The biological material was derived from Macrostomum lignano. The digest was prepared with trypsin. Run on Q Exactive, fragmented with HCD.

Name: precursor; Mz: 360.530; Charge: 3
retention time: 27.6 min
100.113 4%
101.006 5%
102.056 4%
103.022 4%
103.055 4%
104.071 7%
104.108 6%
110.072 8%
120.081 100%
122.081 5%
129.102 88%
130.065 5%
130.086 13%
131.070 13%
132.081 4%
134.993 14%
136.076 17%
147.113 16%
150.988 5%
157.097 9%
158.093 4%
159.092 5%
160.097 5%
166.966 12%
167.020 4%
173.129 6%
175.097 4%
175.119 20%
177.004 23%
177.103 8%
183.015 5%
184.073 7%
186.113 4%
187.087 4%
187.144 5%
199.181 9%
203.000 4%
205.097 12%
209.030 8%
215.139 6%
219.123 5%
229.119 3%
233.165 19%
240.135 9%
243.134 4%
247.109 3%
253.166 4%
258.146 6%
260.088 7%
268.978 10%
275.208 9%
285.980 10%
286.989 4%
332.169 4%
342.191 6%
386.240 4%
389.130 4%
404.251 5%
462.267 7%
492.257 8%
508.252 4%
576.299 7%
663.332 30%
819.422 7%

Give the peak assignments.
- y1, 147.113
- y2, 275.208
- y3, 404.251
- y5, 576.299
- y6, 663.332
- y6(2+), 332.169
- y8, 819.422
- y1-H2O, 129.102
- y1-NH3, 130.086
- y3-H2O, 386.240
- a2, 233.165
- int SGD, 260.088
- int SGDE, 389.130
- immonium E, 102.056
- immonium F, 120.081

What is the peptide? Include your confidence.
LFGVSGDEKK
Confidence: near certain
Other contenders: -

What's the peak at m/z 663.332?
The peak at m/z 663.332 is y6: the last 6 residues (SGDEKK), charge 1+.

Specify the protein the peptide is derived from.
Glutathione transferase (A0A1I8FGQ9), residues 342 to 351 (not unique: other genes encoding it, 8).

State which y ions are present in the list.
y1, y2, y3, y5, y6 and y8.

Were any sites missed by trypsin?
Count: 1. Location: after K9.